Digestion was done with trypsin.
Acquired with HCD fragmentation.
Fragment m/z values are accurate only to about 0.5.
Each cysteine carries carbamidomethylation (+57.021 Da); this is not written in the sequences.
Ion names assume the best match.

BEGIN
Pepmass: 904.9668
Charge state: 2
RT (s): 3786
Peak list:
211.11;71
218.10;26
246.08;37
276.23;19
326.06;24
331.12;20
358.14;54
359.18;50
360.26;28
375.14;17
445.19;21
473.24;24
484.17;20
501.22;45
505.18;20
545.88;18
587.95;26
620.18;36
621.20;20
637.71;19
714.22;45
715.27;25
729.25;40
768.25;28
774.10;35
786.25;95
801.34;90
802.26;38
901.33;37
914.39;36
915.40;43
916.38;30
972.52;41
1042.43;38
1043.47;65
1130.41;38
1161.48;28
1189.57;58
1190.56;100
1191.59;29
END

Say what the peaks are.
- 375.14: y3+
- 445.19: a4+
- 473.24: b4+
- 620.18: b5+
- 714.22: y6+
- 715.27: y6+ iso1
- 774.10: y13++
- 801.34: y7+
- 802.26: y7+ iso1
- 914.39: y8+
- 1042.43: y9+
- 1189.57: y10+

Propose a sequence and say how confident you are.
FDPLFFQISPLEAER (99%)

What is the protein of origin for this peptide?
Polyketide synthase PksM (pksM, P40872), residues 2389 to 2403.